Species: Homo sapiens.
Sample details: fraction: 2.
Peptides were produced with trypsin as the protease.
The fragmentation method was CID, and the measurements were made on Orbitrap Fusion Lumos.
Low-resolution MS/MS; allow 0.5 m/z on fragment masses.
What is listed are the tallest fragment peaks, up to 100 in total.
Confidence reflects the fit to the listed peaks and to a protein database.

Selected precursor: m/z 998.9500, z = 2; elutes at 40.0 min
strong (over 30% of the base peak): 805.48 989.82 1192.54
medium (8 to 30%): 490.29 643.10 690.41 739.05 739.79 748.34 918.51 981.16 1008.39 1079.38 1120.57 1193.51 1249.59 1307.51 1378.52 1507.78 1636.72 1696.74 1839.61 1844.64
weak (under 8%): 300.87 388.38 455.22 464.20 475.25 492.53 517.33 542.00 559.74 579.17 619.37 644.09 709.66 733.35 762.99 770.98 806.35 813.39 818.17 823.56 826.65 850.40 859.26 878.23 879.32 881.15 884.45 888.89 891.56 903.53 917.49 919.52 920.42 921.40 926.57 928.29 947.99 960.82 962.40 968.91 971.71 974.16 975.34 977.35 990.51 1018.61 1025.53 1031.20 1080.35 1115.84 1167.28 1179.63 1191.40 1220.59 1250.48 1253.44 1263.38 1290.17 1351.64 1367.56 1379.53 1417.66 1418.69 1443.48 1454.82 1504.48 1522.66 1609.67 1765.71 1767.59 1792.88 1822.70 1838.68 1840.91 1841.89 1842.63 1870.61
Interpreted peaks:
| m/z | ion |
|---|---|
| 388.38 | b2+ |
| 475.25 | b3+ |
| 490.29 | y4+ |
| 619.37 | y5+ |
| 690.41 | b5+ |
| 748.34 | y6+ |
| 805.48 | b6+ or y14++ |
| 918.51 | b7+ |
| 919.52 | b7+ isotope |
| 989.82 | prec-H2O++ |
| 1008.39 | y8+ |
| 1079.38 | y9+ |
| 1080.35 | y9+ isotope |
| 1120.57 | b9+ |
| 1192.54 | y10+ |
| 1193.51 | y10+ isotope |
| 1249.59 | b10+ |
| 1250.48 | b10+ isotope |
| 1307.51 | y11+ |
| 1378.52 | b11+ |
| 1379.53 | b11+ isotope |
| 1417.66 | y12-H2O+ |
| 1507.78 | b12+ |
| 1522.66 | y13+ |
| 1609.67 | y14+ |
| 1636.72 | b13+ |
| 1696.74 | y15+ |
| 1765.71 | b14+ |
Possible identities: {"(+229.16)-ASSSQDLAMEEEEEGR": "very high"}
Calculated mass: 1995.8894 Da; Backbone bonds with an ion: 13 of 15; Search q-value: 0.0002; From protein: Period circadian protein homolog 1 (PER1, O15534); Residues: 1260-1275; Taxon: Homo sapiens; Order not shown by the fragments: S4-Q5, G15-R16